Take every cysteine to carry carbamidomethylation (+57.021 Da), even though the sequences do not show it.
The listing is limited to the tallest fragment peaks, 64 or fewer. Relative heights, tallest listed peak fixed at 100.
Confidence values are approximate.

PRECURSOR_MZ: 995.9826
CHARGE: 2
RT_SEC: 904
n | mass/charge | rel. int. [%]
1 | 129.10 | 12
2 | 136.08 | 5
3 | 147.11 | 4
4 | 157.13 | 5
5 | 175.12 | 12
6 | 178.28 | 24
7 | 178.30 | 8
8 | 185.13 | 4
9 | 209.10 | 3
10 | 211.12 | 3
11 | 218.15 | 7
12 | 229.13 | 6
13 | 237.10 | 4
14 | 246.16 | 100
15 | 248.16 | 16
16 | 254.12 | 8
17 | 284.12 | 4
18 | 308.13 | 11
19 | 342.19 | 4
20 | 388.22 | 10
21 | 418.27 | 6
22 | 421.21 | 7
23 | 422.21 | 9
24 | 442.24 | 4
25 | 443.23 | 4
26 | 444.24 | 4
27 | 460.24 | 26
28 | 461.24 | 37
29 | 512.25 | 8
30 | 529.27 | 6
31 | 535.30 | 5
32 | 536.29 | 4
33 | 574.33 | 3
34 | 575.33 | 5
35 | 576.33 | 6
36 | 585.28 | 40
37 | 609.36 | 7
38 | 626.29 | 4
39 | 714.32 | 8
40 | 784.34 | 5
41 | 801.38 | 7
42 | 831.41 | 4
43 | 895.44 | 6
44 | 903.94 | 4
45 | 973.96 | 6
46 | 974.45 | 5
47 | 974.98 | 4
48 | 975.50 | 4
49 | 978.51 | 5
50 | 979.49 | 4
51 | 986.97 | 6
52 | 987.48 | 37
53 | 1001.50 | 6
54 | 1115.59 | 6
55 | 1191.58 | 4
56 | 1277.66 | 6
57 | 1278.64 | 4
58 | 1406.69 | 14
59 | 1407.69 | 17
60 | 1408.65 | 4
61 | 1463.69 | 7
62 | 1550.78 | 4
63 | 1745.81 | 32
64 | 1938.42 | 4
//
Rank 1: NRAQDEYLTVTGNPADAR
ID confidence: highly likely, 90%
Chemical formula: C82H131N27O31
Monoisotopic mass: 1989.9504 Da
Intensity explained: 51%
Bond coverage: 8 of 17
Protein: Beta/gamma crystallin domain-containing protein 3 (Crybg3, Q80W49)
Position in protein: 879-896
Taxon: Mus musculus
Residues the ladder does not order: N1-A3, Q4-D5, Y7-L8, T9-V10, T11-N13, P14-D16
Peak identities:
* 175.12 = y1
* 246.16 = y2
* 529.27 = y5
* 801.38 = y8
* 1001.50 = y10
* 1277.66 = y12
* 1406.69 = y13
* 342.19 = b3
* 585.28 = b5
* 714.32 = b6
* 1745.81 = b16
* 229.13 = y2-NH3
* 512.25 = y5-NH3
* 626.29 = y6-NH3
* 254.12 = b2-NH3
* 986.97 = precursor-H2O^2+
* 987.48 = precursor-NH3^2+
* 284.12 = internal PAD
* 136.08 = immonium Y
* 1407.69 = y13 isotope

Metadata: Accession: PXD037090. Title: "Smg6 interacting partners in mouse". Organism: Mus musculus. Sample conditions: material: chromatoid body from testis; genotype: control (Smg6 floxed, Ngn3-Cre negative); extract: DDX4 immunoprecipitation (chromatoid body isolation). Digested with trypsin. Setup: LTQ Orbitrap Elite, HCD.